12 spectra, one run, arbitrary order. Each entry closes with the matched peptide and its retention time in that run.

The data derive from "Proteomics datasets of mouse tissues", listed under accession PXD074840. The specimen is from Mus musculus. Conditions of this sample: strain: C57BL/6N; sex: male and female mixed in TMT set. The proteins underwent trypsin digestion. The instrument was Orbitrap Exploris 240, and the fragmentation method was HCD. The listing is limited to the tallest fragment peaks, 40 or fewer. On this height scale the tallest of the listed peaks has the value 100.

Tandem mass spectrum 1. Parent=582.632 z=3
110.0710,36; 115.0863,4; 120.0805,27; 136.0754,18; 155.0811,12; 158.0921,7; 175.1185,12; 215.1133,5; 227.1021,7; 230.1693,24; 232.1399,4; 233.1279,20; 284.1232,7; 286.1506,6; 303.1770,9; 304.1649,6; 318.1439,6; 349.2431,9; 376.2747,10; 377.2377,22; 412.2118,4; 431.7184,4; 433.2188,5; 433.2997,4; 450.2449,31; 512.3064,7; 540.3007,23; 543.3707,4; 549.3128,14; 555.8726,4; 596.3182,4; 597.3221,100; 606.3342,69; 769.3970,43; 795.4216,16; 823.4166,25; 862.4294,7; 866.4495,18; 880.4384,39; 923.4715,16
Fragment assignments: 175.1185 y1 +R | 232.1399 y2 +G | 303.1770 y3 +A | 450.2449 y4 +F | 549.3128 y5 +V | 606.3342 y6 +G | 769.3970 y7 +Y | 866.4495 y8 +P | 923.4715 y9 +G | 377.2377 b1 +[+229.1629]-F | 540.3007 b2 +Y | 597.3221 b3 +G | 823.4166 b5 +PE | 880.4384 b6 +G | 158.0921 y1-NH3 | 215.1133 y2-NH3 | 286.1506 y3-NH3 | 433.2188 y4-NH3 | 862.4294 b6-H2O | 349.2431 a1 | 512.3064 a2 | 795.4216 a5 | 155.0811 int. GP | 227.1021 int. PE | 284.1232 int. GPE | 304.1649 int. GVF | 318.1439 int. YGP | 120.0805 immonium F | 136.0754 immonium Y | 230.1693 intact tag
Ranked matches:
* [+229.1629]-FYGPEGPYGVFAGR (confidence 99%)
Eluted at 59.5 min

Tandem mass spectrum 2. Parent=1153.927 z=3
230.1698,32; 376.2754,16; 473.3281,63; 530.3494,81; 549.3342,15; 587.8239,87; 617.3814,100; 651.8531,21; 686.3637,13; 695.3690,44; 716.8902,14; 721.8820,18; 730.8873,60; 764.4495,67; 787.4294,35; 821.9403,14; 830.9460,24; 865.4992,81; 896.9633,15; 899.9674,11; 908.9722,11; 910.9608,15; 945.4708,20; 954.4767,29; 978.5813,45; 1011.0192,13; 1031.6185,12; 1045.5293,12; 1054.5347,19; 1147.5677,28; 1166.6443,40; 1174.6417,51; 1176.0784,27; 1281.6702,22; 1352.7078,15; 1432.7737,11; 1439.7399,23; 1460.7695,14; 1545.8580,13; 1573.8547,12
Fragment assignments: 376.2754 y1 +K[+229.1629] | 473.3281 y2 +P | 530.3494 y3 +G | 617.3814 y4 +S | 764.4495 y5 +F | 865.4992 y6 +T | 978.5813 y7 +L | 1166.6443 y9 +GM | 1281.6702 y10 +D | 1352.7078 y11 +A | 1439.7399 y12 +S | 549.3342 b2 +[+229.1629]-YR | 1174.6417 b8 | 587.8239 b8(2+) | 651.8531 b9(2+) +Q | 695.3690 b10(2+) +S | 1460.7695 b11 +A | 730.8873 b11(2+) | 1573.8547 b12 +L | 787.4294 b12(2+) | 830.9460 b13(2+) +S | 910.9608 b14(2+) +C[+57.0215] | 954.4767 b15(2+) +S | 1011.0192 b16(2+) +L | 1054.5347 b17(2+) +S | 1147.5677 b19(2+) +AD | 1176.0784 b20(2+) +G | 686.3637 b10-H2O(2+) | 721.8820 b11-H2O(2+) | 821.9403 b13-H2O(2+) | 945.4708 b15-H2O(2+) | 1045.5293 b17-H2O(2+) | 1432.7737 a11 | 1545.8580 a12 | 230.1698 intact tag
Ranked matches:
* [+229.1629]-YRLPSNVDQSALSC[+57.0215]SLSADGMLTFSGPK[+229.1629] (confidence 99%)
Eluted at 65.6 min

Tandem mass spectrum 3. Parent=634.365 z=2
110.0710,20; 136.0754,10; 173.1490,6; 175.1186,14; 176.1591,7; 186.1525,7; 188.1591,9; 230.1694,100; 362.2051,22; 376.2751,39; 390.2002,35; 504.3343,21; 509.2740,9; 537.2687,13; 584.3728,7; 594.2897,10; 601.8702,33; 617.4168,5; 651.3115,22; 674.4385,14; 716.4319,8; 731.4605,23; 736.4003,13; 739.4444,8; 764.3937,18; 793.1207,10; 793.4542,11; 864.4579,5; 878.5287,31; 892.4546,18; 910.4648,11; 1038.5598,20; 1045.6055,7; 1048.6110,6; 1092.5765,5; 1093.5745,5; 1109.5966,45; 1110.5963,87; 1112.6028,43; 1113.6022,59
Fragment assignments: 376.2751 y1 +K[+229.1629] | 504.3343 y2 +Q | 617.4168 y3 +L | 674.4385 y4 +G | 731.4605 y5 +G | 878.5287 y6 +F | 390.2002 b1 +[+229.1629]-C[+57.0215] | 537.2687 b2 +F | 594.2897 b3 +G | 651.3115 b4 +G | 764.3937 b5 +L | 892.4546 b6 +Q | 362.2051 a1 | 509.2740 a2 | 736.4003 a5 | 864.4579 a6 | 230.1694 intact tag
Ranked matches:
* [+229.1629]-C[+57.0215]FGGLQK[+229.1629] (confidence 99%)
Eluted at 41.0 min

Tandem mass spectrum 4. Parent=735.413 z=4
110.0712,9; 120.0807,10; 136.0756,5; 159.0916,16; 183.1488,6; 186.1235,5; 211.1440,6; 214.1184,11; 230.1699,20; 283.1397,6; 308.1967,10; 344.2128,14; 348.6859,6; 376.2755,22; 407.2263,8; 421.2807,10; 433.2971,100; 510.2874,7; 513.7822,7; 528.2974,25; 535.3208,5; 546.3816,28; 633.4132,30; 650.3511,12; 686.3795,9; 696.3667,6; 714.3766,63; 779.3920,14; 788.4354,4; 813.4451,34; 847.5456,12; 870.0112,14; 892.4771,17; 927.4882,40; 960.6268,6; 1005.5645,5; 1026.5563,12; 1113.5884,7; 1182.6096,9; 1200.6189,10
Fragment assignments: 376.2755 y1 +K[+229.1629] | 433.2971 y2 +G | 546.3816 y3 +L | 633.4132 y4 +S | 847.5456 y6 +LT | 960.6268 y7 +L | 870.0112 y14(2+) | 344.2128 b1 +[+229.1629]-N | 528.2974 b3 +PS | 714.3766 b4 +W | 813.4451 b5 +V | 927.4882 b6 +N | 1026.5563 b7 +V | 1113.5884 b8 +S | 1200.6189 b9 +S | 510.2874 b3-H2O | 696.3667 b4-H2O | 1182.6096 b9-H2O | 686.3795 a4 | 183.1488 int. PL-CO | 186.1235 int. VN-CO | 211.1440 int. PL | 214.1184 int. VN | 308.1967 int. PPL | 421.2807 int. PPLL | 535.3208 int. PPLLN | 650.3511 int. PPLLND | 159.0916 immonium W | 230.1699 intact tag
Ranked matches:
* [+229.1629]-NPSWVNVSSPPLLNDELLTSLGK[+229.1629] (confidence 99%)
Eluted at 80.2 min

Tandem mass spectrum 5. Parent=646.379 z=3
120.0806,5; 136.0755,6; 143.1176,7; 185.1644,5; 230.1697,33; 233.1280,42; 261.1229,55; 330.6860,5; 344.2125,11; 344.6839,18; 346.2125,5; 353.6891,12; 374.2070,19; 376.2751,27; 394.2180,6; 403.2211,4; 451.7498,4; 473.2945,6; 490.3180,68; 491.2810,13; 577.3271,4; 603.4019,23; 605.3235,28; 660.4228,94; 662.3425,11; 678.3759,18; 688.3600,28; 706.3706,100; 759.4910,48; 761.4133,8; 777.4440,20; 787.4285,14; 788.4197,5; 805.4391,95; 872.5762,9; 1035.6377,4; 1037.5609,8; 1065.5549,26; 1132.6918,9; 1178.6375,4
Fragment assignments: 376.2751 y1 +K[+229.1629] | 490.3180 y2 +N | 603.4019 y3 +I | 660.4228 y4 +G | 759.4910 y5 +V | 872.5762 y6 +I | 1035.6377 y7 +Y | 1132.6918 y8 +P | 344.2125 b1 +[+229.1629]-N | 491.2810 b2 +F | 605.3235 b3 +N | 706.3706 b4 +T | 805.4391 b5 +V | 1065.5549 b7 +PY | 1178.6375 b8 +I | 473.2945 y2-NH3 | 688.3600 b4-H2O | 787.4285 b5-H2O | 788.4197 b5-NH3 | 577.3271 a3 | 678.3759 a4 | 777.4440 a5 | 1037.5609 a7 | 233.1280 int. PY-CO | 261.1229 int. PY | 374.2070 int. PYI | 120.0806 immonium F | 136.0755 immonium Y | 230.1697 intact tag
Ranked matches:
* [+229.1629]-NFNTVPYIVGINK[+229.1629] (confidence 99%)
Eluted at 62.2 min

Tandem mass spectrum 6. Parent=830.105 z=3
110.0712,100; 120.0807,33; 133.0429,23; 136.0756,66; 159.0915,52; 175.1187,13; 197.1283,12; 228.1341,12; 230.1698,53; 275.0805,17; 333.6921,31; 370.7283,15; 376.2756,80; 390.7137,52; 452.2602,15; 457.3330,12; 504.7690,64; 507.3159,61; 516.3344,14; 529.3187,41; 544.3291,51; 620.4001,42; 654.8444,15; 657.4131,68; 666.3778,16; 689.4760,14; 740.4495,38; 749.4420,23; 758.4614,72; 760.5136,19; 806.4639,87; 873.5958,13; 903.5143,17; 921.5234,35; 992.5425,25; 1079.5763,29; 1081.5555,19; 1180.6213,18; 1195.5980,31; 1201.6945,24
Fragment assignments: 376.2756 y1 +K[+229.1629] | 507.3159 y2 +M | 620.4001 y3 +L | 749.4420 y4 +E | 806.4639 y5 +G | 992.5425 y6 +W | 1079.5763 y7 +S | 1180.6213 y8 +T | 544.3291 b4 | 657.4131 b5 +L | 758.4614 b6 +T | 921.5234 b7 +Y | 1081.5555 b8 +C[+57.0215] | 1195.5980 b9 +N | 740.4495 b6-H2O | 903.5143 b7-H2O | 516.3344 a4 | 228.1341 int. NL | 275.0805 int. C[+57.0215]N | 133.0429 immonium C(cam) | 136.0756 immonium Y | 159.0915 immonium W | 230.1698 intact tag
Ranked matches:
* [+229.1629]-TGGVLTYC[+57.0215]NLTSWGELMK[+229.1629] (confidence 99%)
Eluted at 74.4 min

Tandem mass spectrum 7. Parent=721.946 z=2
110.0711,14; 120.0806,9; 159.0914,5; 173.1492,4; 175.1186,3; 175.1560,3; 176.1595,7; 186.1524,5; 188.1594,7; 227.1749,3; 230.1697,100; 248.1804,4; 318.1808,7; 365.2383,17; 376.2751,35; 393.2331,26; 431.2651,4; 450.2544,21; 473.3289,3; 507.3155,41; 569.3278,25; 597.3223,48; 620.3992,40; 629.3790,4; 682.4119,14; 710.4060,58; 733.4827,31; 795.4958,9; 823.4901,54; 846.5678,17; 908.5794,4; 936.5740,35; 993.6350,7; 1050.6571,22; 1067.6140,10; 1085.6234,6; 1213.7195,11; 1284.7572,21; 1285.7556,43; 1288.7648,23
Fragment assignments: 376.2751 y1 +K[+229.1629] | 507.3155 y2 +M | 620.3992 y3 +L | 733.4827 y4 +L | 846.5678 y5 +L | 993.6350 y6 +F | 1050.6571 y7 +G | 393.2331 b1 +[+229.1629]-Y | 450.2544 b2 +G | 597.3223 b3 +F | 710.4060 b4 +L | 823.4901 b5 +L | 936.5740 b6 +L | 1067.6140 b7 +M | 365.2383 a1 | 569.3278 a3 | 682.4119 a4 | 795.4958 a5 | 908.5794 a6 | 227.1749 int. LL | 318.1808 int. GFL | 431.2651 int. GFLL | 120.0806 immonium F | 230.1697 intact tag
Ranked matches:
* [+229.1629]-YGFLLLMK[+229.1629] (confidence 99%)
Eluted at 77.4 min

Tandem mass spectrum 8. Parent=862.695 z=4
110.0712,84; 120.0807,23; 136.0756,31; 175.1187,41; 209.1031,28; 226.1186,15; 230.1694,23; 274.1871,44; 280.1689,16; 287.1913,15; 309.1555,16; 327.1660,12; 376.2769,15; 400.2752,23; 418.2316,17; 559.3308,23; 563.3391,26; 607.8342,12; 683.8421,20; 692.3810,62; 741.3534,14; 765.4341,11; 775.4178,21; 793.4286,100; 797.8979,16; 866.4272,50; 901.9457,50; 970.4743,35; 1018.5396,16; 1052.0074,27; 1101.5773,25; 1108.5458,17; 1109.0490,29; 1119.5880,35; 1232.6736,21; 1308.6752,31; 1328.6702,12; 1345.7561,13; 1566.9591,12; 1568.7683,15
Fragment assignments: 175.1187 y1 +R | 274.1871 y2 +V | 559.3308 y4 +RE | 280.1689 y4(2+) | 683.8421 y11(2+) | 741.3534 y12(2+) +D | 797.8979 y13(2+) +L | 866.4272 y14(2+) +H | 901.9457 y15(2+) +A | 970.4743 y16(2+) +H | 1052.0074 y17(2+) +Y | 1108.5458 y18(2+) +L | 287.1913 b1 +[+229.1629]-G | 400.2752 b2 +I | 563.3391 b3 +Y | 692.3810 b4 +E | 793.4286 b5 +T | 1018.5396 b8 +PAG | 1119.5880 b9 +T | 1232.6736 b10 +I | 1345.7561 b11 +L | 1101.5773 b9-H2O | 765.4341 a5 | 209.1031 int. HA | 226.1186 int. PAG | 327.1660 int. TPAG | 110.0712 immonium H | 120.0807 immonium F | 136.0756 immonium Y | 230.1694 intact tag | 1109.0490 y18(2+)+i
Ranked matches:
* [+229.1629]-GIYETPAGTILYHAHLDIEAFTMDREVR (confidence 99%)
Eluted at 75.4 min

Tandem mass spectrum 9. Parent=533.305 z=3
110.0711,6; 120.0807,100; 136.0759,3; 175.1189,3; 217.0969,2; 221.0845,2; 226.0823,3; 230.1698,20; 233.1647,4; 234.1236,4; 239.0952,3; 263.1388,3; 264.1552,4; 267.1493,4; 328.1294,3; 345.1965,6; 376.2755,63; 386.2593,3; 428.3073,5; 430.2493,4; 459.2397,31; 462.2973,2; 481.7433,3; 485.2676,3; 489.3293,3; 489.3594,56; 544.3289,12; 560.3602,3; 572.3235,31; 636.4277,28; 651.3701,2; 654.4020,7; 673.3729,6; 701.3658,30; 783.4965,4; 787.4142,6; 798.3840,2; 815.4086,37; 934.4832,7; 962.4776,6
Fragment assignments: 376.2755 y1 +K[+229.1629] | 489.3594 y2 +I | 636.4277 y3 +F | 783.4965 y4 +F | 345.1965 b1 +[+229.1629]-D | 459.2397 b2 +N | 572.3235 b3 +L | 701.3658 b4 +E | 815.4086 b5 +N | 962.4776 b6 +F | 798.3840 b5-NH3 | 544.3289 a3 | 673.3729 a4 | 787.4142 a5 | 934.4832 a6 | 120.0807 immonium F | 230.1698 intact tag
Ranked matches:
* [+229.1629]-DNLENFFIK[+229.1629] (confidence 99%)
Eluted at 64.9 min

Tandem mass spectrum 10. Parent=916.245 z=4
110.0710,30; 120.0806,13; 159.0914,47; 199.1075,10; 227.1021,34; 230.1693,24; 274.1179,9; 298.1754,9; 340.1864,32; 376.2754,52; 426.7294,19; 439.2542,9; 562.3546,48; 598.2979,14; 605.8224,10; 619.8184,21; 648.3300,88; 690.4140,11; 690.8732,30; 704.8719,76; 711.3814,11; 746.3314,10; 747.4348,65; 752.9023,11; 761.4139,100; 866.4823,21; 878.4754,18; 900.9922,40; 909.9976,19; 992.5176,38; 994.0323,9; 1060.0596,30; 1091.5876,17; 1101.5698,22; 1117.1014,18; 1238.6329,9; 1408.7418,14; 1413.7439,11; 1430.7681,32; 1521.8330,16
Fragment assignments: 376.2754 y1 +K[+229.1629] | 562.3546 y2 +W | 690.4140 y3 +Q | 747.4348 y4 +G | 878.4754 y5 +M | 992.5176 y6 +N | 1091.5876 y7 +V | 1430.7681 y10 +PEL | 1101.5698 b8 | 1238.6329 b9 +H | 619.8184 b9(2+) | 648.3300 b10(2+) +G | 1408.7418 b11 +I | 704.8719 b11(2+) | 1521.8330 b12 +L | 761.4139 b12(2+) | 866.4823 b14(2+) +PL | 909.9976 b15(2+) +S | 1060.0596 b17(2+) +WN | 1413.7439 y10-NH3 | 752.9023 b12-NH3(2+) | 900.9922 b15-H2O(2+) | 994.0323 b16-H2O(2+) | 199.1075 int. PE-CO | 227.1021 int. PE | 274.1179 int. SW | 298.1754 int. PLS | 340.1864 int. IPE | 439.2542 int. PELV | 598.2979 int. PLSWN | 711.3814 int. PLSWNI | 110.0710 immonium H | 159.0914 immonium W | 230.1693 intact tag
Ranked matches:
* [+229.1629]-DILSSNNQHGILPLSWNIPELVNMGQWK[+229.1629] (confidence 99%)
Eluted at 87.8 min

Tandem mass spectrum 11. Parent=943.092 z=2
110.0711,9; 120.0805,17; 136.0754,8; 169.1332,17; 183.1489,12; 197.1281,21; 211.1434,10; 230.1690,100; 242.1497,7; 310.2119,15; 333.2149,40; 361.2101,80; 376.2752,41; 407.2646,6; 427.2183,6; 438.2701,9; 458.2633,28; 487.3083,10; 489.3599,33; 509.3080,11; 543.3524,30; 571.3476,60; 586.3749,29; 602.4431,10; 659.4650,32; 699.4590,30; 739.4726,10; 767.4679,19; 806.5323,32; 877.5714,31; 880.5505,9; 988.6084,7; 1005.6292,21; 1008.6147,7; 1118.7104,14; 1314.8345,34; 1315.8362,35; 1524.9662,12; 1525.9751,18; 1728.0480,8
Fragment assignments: 376.2752 y1 +K[+229.1629] | 489.3599 y2 +L | 602.4431 y3 +I | 659.4650 y4 +G | 806.5323 y5 +F | 877.5714 y6 +A | 1005.6292 y7 +Q | 1118.7104 y8 +I | 1314.8345 y10 +PV | 1524.9662 y12 +PI | 361.2101 b1 +[+229.1629]-M | 458.2633 b2 +P | 571.3476 b3 +I | 767.4679 b5 +PV | 880.5505 b6 +I | 1008.6147 b7 +Q | 988.6084 y7-NH3 | 333.2149 a1 | 543.3524 a3 | 739.4726 a5 | 169.1332 int. PV-CO | 183.1489 int. PI-CO | 197.1281 int. PV | 211.1434 int. PI | 242.1497 int. IQ | 310.2119 int. IPV | 407.2646 int. PIPV | 438.2701 int. PVIQ | 509.3080 int. PVIQA | 120.0805 immonium F | 230.1690 intact tag | 1315.8362 y10+i | 1525.9751 y12+i
Ranked matches:
* [+229.1629]-MPIPVIQAFGILK[+229.1629] (confidence 99%)
Eluted at 87.7 min

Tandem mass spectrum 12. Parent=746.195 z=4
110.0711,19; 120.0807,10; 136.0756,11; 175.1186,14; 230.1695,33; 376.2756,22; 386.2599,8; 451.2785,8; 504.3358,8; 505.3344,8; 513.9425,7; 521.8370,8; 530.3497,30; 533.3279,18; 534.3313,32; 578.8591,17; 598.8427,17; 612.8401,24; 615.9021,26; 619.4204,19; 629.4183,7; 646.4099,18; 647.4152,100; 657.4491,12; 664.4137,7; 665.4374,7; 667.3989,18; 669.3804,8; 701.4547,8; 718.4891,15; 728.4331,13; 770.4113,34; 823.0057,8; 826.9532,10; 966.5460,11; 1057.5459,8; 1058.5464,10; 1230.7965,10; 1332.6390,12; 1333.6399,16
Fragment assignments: 376.2756 y1 +K[+229.1629] | 530.3497 y3 +PG | 629.4183 y4 +V | 1230.7965 y7 +PFK[+229.1629] | 615.9021 y7(2+) | 665.4374 y8(2+) +V | 823.0057 y11(2+) +SDI | 451.2785 b4(2+) | 612.8401 b7(2+) +EGH | 669.3804 b8(2+) +L | 770.4113 b10(2+) +SD | 513.9425 b10(3+) | 826.9532 b11(2+) +I | 701.4547 int. VPFK[+229.1629] | 110.0711 immonium H | 120.0807 immonium F | 230.1695 intact tag
Ranked matches:
* [+229.1629]-K[+229.1629]AQDEGHLSDIVPFK[+229.1629]VPGK[+229.1629] (confidence 99%)
Eluted at 52.7 min